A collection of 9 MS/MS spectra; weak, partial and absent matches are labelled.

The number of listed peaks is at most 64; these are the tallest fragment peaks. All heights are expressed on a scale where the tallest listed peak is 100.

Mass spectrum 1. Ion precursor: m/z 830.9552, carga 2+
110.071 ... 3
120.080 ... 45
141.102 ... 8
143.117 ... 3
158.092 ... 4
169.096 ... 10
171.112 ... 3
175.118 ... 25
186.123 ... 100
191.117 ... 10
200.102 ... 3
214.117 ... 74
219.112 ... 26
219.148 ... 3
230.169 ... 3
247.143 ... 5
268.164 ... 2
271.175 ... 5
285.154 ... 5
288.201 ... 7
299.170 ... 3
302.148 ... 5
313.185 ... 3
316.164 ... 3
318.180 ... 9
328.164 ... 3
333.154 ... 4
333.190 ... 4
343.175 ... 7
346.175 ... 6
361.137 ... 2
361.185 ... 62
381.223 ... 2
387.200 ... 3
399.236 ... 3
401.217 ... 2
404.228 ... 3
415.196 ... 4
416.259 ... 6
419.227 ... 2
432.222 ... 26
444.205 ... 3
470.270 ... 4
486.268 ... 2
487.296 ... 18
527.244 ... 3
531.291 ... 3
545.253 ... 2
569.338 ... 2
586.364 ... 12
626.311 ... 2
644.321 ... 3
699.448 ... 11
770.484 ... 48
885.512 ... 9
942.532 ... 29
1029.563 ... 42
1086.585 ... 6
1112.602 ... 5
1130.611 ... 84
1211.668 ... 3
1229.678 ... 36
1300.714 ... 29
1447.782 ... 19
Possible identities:
1. NVFAVTSGDALVAQLR | 99%
Peak labels:
- 120.080: F immonium
- 143.117: int. AV-CO
- 158.092: y1-NH3
- 171.112: int. AV
- 175.118: y1
- 186.123: a2
- 191.117: int. FA-CO
- 200.102: int. AQ
- 214.117: b2
- 219.112: int. FA
- 219.148: int. VF-CO
- 247.143: int. VF
- 271.175: y2-NH3
- 288.201: y2
- 299.170: int. VAQ
- 313.185: int. AQL
- 318.180: int. VFA
- 333.190: a3
- 343.175: b3-H2O
- 361.185: b3
- 399.236: y3-NH3
- 404.228: a4
- 415.196: b4-NH3
- 416.259: y3
- 419.227: int. FAVT
- 432.222: b4
- 470.270: y4-NH3
- 487.296: y4
- 531.291: b5
- 569.338: y5-NH3
- 586.364: y5
- 699.448: y6
- 770.484: y7
- 885.512: y8
- 942.532: y9
- 1029.563: y10
- 1112.602: y11-H2O
- 1130.611: y11
- 1211.668: y12-H2O
- 1229.678: y12
- 1300.714: y13
- 1447.782: y14

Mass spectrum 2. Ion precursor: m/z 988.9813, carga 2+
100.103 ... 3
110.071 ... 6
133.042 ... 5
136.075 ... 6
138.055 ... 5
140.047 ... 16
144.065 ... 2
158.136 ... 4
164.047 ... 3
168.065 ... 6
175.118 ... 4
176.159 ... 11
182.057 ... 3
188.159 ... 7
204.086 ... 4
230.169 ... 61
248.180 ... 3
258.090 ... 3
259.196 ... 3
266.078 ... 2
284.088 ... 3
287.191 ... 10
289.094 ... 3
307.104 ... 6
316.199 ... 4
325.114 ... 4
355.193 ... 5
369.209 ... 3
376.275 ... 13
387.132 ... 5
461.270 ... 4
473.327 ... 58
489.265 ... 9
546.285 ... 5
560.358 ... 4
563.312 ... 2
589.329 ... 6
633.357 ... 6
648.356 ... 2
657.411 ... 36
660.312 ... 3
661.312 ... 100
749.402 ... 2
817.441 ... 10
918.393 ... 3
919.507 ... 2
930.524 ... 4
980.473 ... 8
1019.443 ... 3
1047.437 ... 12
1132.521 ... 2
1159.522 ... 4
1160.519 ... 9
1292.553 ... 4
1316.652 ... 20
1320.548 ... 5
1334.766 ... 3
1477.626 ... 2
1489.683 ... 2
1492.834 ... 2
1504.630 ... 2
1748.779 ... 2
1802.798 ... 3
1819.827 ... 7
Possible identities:
1. [TMT6plex]-GW[Oxidation]GDPC[Carbamidomethyl]ELC[Carbamidomethyl]PSPK[TMT6plex] | 90%
Peak labels:
- 133.042: C(cam) immonium
- 230.169: whole tag
- 258.090: int. PC[Carbamidomethyl]
- 259.196: a1
- 287.191: b1
- 376.275: y1
- 387.132: int. PC[Carbamidomethyl]E
- 461.270: a2
- 473.327: y2
- 489.265: b2
- 546.285: b3
- 560.358: y3
- 657.411: y4
- 661.312: b4
- 817.441: y5
- 918.393: b6
- 930.524: y6
- 980.473: p-NH3++
- 1019.443: a7
- 1047.437: b7
- 1132.521: a8
- 1160.519: b8
- 1292.553: a9
- 1316.652: y9
- 1320.548: b9
- 1504.630: b11

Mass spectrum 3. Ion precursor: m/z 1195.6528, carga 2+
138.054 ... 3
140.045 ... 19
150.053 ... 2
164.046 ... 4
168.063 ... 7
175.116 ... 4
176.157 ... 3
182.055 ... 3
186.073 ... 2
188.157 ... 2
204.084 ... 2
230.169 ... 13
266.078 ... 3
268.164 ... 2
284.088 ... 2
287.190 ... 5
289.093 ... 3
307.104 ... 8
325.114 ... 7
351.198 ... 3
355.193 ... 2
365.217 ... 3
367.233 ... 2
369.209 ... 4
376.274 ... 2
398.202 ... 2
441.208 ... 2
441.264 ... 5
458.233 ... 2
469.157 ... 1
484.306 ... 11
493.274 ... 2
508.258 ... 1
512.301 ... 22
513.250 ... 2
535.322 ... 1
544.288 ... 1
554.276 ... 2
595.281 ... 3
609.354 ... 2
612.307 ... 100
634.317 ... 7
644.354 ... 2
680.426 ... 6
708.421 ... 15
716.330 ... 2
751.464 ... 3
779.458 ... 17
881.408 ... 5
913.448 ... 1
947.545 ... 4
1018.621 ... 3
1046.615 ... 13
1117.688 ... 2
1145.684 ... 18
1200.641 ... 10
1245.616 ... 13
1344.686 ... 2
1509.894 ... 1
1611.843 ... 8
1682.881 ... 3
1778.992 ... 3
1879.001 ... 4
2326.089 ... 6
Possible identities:
1. [TMT6plex]-GPGAPVAPAVVPPAVPGDPGP[Oxidation]P[Oxidation]GR | 45%
2. [TMT6plex]-GPGAPVAPAVVPPAVPGDP[Oxidation]GPP[Oxidation]GR | 25%
Same sequence; the site is what is uncertain.
Peak labels under the best match:
- 175.116: y1
- 230.169: whole tag
- 268.164: int. APV
- 287.190: b1
- 365.217: int. PVAP
- 367.233: int. PAVV
- 441.208: y4-NH3
- 441.264: b3
- 458.233: y4
- 484.306: a4
- 493.274: int. PGAPVA
- 512.301: b4
- 535.322: int. PVAPAV
- 595.281: y6-NH3
- 609.354: b5
- 612.307: y6
- 680.426: a6
- 708.421: b6
- 751.464: a7
- 779.458: b7
- 881.408: y9
- 947.545: b9
- 1018.621: a10
- 1046.615: b10
- 1117.688: a11
- 1145.684: b11
- 1245.616: y13
- 1344.686: y14
- 1509.894: b15
- 1611.843: y17
- 1682.881: y18
- 1778.992: b18
- 1879.001: y20

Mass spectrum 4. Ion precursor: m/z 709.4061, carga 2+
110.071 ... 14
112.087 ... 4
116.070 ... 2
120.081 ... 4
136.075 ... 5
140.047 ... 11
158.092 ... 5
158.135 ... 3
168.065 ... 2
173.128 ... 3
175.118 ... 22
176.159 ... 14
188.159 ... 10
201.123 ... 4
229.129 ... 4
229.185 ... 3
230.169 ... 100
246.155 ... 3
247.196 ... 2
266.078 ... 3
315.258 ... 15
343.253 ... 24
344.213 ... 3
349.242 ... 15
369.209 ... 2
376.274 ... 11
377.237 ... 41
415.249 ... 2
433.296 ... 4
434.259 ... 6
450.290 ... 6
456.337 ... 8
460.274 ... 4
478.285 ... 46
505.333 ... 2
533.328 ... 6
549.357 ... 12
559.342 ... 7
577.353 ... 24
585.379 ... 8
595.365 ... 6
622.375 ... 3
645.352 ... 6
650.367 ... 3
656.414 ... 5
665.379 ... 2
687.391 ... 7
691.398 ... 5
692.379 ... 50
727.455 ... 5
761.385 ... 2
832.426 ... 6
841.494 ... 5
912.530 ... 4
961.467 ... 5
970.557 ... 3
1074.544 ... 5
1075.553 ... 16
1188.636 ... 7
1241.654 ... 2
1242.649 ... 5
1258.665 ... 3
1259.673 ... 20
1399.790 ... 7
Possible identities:
1. [TMT6plex]-LIEAANAGTTAR selected as M+1 | 99%
Peak labels:
- 112.087: R-NH3 immonium
- 158.092: y1-NH3
- 175.118: y1
- 229.129: y2-NH3
- 230.169: whole tag
- 246.155: y2
- 315.258: a1
- 343.253: b1
- 456.337: b2
- 585.379: b3
- 656.414: b4
- 727.455: b5
- 761.385: y8
- 832.426: y9
- 841.494: b6
- 912.530: b7
- 961.467: y10
- 1074.544: y11
- 1075.553: y11 13C

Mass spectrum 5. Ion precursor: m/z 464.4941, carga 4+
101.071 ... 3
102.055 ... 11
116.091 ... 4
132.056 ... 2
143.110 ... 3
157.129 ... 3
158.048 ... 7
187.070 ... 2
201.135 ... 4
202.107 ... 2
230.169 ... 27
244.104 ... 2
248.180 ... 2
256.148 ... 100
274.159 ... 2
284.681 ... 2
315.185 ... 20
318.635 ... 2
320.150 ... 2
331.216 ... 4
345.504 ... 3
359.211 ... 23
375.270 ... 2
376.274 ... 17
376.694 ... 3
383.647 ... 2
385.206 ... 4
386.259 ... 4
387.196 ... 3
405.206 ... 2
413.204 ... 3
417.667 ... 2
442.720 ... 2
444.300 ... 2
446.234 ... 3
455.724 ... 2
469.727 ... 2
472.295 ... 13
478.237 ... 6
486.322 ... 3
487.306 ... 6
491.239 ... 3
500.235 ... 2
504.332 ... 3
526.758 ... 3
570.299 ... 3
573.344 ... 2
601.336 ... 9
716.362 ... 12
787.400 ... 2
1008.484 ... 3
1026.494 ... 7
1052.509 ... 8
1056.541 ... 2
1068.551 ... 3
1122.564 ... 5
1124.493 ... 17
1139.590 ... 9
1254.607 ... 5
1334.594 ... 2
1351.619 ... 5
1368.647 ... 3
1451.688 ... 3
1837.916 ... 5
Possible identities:
1. [TMT6plex]-ELEDALADLNQK[TMT6plex], carrying a calcium ion in place of two protons (+37.947 Da) at an undetermined site | 90%
Peak labels:
- 101.071: Q immonium
- 102.055: E immonium
- 230.169: whole tag
- 331.216: a1
- 359.211: b1
- 376.274: y1
- 442.720: y5++
- 444.300: a2
- 469.727: y6-NH3++
- 472.295: b2
- 478.237: y6++
- 486.322: y2-H2O
- 487.306: y2-NH3
- 504.332: y2
- 570.299: y8++
- 573.344: a3
- 601.336: b3
- 716.362: b4
- 787.400: b5
- 1068.551: y7
- 1122.564: y8-NH3
- 1124.493: b8
- 1139.590: y8
- 1254.607: y9
- 1334.594: b10-NH3
- 1351.619: b10

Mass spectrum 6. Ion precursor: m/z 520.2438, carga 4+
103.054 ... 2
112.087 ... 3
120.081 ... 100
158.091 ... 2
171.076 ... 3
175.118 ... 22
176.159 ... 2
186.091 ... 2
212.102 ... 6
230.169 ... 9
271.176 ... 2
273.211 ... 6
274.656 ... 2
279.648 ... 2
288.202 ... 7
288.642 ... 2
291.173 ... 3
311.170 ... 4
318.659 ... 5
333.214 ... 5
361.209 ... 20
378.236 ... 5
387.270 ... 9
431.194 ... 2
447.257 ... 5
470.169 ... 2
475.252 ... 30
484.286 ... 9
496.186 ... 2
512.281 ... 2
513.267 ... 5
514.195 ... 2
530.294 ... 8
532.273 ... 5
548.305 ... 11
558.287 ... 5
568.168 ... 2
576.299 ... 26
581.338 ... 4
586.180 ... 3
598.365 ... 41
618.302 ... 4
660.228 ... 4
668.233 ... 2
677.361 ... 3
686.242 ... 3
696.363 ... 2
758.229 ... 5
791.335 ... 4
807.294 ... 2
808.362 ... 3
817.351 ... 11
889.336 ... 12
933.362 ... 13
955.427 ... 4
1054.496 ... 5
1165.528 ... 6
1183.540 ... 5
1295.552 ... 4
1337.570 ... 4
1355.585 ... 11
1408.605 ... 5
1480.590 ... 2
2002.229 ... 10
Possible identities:
1. [TMT6plex]-MNTFGDEVFGDPNVLR + a calcium ion in place of two protons (+37.947 Da) (site open) | 90%
Peak labels:
- 112.087: R-NH3 immonium
- 120.081: F immonium
- 158.091: y1-NH3
- 175.118: y1
- 212.102: int. PN
- 230.169: whole tag
- 271.176: y2-NH3
- 288.202: y2
- 291.173: y5-NH3++
- 311.170: int. PNV
- 333.214: a1
- 361.209: b1
- 387.270: y3
- 447.257: a2
- 475.252: b2
- 484.286: y4-NH3
- 548.305: a3
- 558.287: b3-H2O
- 576.299: b3
- 581.338: y5-NH3
- 598.365: y5
- 791.335: y7-NH3
- 808.362: y7
- 955.427: y8
- 1054.496: y9
- 1165.528: y10-H2O
- 1183.540: y10
- 1337.570: y12-H2O
- 1355.585: y12
- 1480.590: b11

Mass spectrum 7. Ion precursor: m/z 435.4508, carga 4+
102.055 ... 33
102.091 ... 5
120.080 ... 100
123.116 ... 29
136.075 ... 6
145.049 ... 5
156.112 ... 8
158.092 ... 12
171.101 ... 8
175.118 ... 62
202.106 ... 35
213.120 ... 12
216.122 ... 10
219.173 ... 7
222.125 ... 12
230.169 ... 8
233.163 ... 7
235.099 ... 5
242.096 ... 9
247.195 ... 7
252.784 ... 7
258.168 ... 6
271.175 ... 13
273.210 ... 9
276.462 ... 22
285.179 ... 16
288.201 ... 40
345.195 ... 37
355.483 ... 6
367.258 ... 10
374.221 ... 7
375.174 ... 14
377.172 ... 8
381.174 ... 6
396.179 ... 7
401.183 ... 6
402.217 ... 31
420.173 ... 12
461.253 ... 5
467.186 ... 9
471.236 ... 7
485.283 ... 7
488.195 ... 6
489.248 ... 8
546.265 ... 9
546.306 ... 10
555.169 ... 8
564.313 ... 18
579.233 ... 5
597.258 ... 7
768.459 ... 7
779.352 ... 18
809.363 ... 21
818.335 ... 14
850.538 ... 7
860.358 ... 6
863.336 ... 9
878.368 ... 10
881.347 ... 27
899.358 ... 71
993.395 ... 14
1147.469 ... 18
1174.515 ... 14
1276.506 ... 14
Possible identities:
1. [TMT6plex]-DGSGSLDFEEFLR + a calcium ion in place of two protons (+37.947 Da) (site open) | 90%
Peak labels:
- 102.055: E immonium
- 120.080: F immonium
- 158.092: y1-NH3
- 175.118: y1
- 230.169: whole tag
- 271.175: y2-NH3
- 288.201: y2
- 345.195: b1
- 374.221: a2
- 402.217: b2
- 461.253: a3
- 471.236: b3-H2O
- 488.195: y7-H2O++
- 489.248: b3
- 546.265: b4
- 546.306: y4-H2O
- 564.313: y4
- 597.258: y9++
- 881.347: b7-H2O
- 899.358: b7
- 993.395: y7

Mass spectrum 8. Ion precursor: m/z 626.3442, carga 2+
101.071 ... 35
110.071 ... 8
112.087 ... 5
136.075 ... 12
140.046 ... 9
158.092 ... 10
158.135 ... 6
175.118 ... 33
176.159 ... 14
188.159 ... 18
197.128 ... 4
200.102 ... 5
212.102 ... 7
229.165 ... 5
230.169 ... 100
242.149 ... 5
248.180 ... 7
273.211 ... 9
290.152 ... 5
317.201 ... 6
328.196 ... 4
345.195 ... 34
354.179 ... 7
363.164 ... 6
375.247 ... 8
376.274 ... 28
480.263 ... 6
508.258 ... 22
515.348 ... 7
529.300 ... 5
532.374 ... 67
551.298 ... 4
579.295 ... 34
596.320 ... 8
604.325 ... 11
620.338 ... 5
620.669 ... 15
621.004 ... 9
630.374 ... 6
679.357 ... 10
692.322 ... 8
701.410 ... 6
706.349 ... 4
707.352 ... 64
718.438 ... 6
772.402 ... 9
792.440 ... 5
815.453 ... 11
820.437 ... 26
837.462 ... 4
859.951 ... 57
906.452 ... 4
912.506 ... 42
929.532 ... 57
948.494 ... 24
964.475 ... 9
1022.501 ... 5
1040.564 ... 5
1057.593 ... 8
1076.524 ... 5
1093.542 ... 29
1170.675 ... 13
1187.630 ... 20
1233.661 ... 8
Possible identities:
1. [TMT6plex]-STNC[Carbamidomethyl]LTGLR selected as M+1 | 55%
Peak labels:
- 112.087: R-NH3 immonium
- 158.092: y1-NH3
- 175.118: y1
- 230.169: whole tag
- 317.201: b1
- 328.196: y3-NH3
- 692.322: b4
- 906.452: b6

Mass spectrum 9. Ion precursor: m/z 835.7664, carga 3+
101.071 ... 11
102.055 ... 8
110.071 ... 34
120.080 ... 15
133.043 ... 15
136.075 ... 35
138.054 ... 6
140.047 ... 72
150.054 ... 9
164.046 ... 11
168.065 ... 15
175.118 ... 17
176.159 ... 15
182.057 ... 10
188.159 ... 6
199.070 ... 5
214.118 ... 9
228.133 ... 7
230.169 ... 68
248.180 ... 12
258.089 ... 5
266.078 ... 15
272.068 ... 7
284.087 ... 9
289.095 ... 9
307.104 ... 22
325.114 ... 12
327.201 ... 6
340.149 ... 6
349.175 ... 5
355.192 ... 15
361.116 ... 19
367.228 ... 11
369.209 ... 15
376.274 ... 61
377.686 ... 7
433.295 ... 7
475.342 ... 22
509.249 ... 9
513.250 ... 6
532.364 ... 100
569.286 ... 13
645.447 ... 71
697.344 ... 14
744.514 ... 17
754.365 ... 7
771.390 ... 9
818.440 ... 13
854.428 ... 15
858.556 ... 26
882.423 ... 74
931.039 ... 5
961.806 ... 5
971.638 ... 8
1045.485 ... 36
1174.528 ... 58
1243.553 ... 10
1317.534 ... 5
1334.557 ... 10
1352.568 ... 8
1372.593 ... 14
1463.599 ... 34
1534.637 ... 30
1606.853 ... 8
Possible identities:
1. [TMT6plex]-HSDQGQYEC[Carbamidomethyl]Q[Deamidated]AINVIGVK[TMT6plex] | 90%
Peak labels:
- 101.071: Q immonium
- 102.055: E immonium
- 110.071: H immonium
- 133.043: C(cam) immonium
- 136.075: Y immonium
- 214.118: int. NV
- 228.133: int. IN
- 230.169: whole tag
- 327.201: int. INV
- 349.175: b4++
- 361.116: int. C[Carbamidomethyl]Q[Deamidated]A
- 367.228: b1
- 376.274: y1
- 377.686: b5++
- 475.342: y2
- 532.364: y3
- 569.286: b3
- 645.447: y4
- 697.344: b4
- 744.514: y5
- 754.365: b5
- 854.428: a6
- 858.556: y6
- 882.423: b6
- 971.638: y7
- 1045.485: b7
- 1174.528: b8
- 1317.534: b9-NH3
- 1334.557: b9
- 1463.599: b10
- 1534.637: b11

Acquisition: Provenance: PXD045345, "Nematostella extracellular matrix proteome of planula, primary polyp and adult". Sample organism: Nematostella vectensis. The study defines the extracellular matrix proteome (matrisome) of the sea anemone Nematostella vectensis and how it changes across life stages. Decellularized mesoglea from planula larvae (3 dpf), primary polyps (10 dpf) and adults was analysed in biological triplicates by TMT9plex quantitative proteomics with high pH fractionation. The peptides come from proteins digested with trypsin. Recorded on Q Exactive.